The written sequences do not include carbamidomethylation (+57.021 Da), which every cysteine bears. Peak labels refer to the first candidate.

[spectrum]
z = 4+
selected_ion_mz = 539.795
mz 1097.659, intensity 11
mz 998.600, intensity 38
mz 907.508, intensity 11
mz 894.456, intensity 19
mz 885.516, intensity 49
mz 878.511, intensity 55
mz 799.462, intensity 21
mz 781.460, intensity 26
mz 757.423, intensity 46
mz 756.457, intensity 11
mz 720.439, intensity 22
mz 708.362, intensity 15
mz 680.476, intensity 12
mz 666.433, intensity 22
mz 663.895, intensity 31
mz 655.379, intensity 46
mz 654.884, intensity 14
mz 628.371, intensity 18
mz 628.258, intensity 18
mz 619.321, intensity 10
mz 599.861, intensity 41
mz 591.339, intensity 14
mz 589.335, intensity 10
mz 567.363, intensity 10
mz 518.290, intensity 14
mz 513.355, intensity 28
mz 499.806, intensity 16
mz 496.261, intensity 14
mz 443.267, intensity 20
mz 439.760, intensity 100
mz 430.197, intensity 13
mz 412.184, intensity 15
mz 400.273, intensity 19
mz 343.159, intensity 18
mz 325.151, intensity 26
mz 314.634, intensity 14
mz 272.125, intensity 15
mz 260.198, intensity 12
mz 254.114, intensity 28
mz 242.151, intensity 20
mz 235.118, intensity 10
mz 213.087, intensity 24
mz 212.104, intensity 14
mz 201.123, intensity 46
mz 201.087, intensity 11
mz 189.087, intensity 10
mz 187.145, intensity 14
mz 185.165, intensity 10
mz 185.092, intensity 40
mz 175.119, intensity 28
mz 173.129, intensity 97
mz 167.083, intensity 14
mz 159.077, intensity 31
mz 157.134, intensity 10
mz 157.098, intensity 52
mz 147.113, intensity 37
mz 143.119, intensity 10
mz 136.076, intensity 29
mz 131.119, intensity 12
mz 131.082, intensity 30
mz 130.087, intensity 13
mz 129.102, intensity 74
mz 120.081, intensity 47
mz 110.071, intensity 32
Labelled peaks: y1-18 129.10, y1-17 130.09, AS-28 internal 131.08, y1 147.11, a2 157.10, AS internal 159.08, b2-18 167.08, TV-28 internal 173.13, b2 185.09, TV internal 201.12, LQ internal 242.15, b3-18 254.11, b3 272.13, b4-18 325.15, b4 343.16, y3 400.27, b5-18 412.18, b5 430.20, y7(2+) 443.27, y8(2+) 499.81, y4 513.36, y10-17(2+) 591.34, y10(2+) 599.86, b7-18 628.26, y5 628.37, y11-18(2+) 654.88, y11-17(2+) 655.38, y11(2+) 663.90, y12(2+) 720.44, y6 757.42, y14(2+) 799.46, y7 885.52, y16(2+) 907.51, y8 998.60, y9 1097.66
Interpretation: [Acetyl]-AASASESALQTVIKEDLPRK
Estimated confidence: 85%
Modified residues: acetylation on the N-terminus | Elemental formula: C92H158N26O33 | Calculated mass: 2155.1485 Da | Bonds covered: 16 of 19 | From protein: Laminin subunit alpha-3 (LAMA3, Q16787) | Residues: 2196-2215 | Neutral mass: 2155.151 Da

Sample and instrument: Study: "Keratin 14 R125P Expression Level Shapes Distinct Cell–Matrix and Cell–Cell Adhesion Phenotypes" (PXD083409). The sample was obtained from Homo sapiens. Experimental condition: material: integrin adhesion complexes from keratinocytes; time: 72 h culture; extract: DTBP-crosslinked integrin adhesion complex isolation, in-gel trypsin digestion. The digest was prepared with trypsin. The data come from Q Exactive HF.